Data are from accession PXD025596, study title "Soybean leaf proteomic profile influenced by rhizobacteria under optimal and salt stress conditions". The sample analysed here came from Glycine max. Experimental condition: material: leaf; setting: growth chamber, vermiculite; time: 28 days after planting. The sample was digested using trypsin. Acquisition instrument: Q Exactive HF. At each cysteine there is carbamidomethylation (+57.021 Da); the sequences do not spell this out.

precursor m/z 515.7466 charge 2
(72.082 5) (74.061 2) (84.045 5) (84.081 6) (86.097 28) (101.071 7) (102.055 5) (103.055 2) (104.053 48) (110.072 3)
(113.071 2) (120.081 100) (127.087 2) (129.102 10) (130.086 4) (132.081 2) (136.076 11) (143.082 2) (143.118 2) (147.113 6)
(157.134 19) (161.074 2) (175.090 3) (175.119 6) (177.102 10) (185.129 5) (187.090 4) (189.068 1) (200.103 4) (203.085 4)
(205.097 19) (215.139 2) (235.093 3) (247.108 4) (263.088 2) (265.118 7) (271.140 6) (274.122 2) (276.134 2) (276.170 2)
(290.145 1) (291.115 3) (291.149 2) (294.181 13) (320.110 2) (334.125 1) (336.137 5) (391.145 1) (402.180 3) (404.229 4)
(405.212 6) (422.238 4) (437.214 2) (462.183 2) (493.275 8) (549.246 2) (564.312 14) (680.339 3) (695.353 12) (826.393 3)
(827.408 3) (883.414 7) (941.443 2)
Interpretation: FGMMAAQFK
Match probability: 99%
Formula: C47H71N11O11S2
Error: +1.0 ppm
Explained intensity: 72%
Bonds covered: 8 of 8
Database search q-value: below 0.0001
Order taken from the database: none
Peaks accounted for:
120.08  F immonium
104.05  M immonium
205.10  b2
564.31  y5
294.18  y2
695.35  y6
177.10  a2
129.10  y1-18
493.28  y4
101.07  Q immonium
883.41  y8
271.14  AAQ internal
84.08  K-17 immonium
147.11  y1
405.21  y3-17
336.14  b3
84.05  Q-17 immonium
203.09  MA internal
404.23  y3-18
422.24  y3
200.10  AQ internal
130.09  y1-17
402.18  MAAQ internal
235.09  MM-28 internal
826.39  y7
175.09  MA-28 internal
320.11  GMM internal
263.09  MM internal
143.08  AA internal
274.12  MAA internal
276.13  QF internal
161.07  GM-28 internal
276.17  y2-18
391.15  GMMA internal
334.13  MMA internal
189.07  GM internal
Probable second peptide in the scan: ALEYENFDKFDR (3+, m/z 516.24): y1 175.12, b2 185.13, y2 290.15, y3 437.21, y5 680.34, y6 827.41, y7 941.44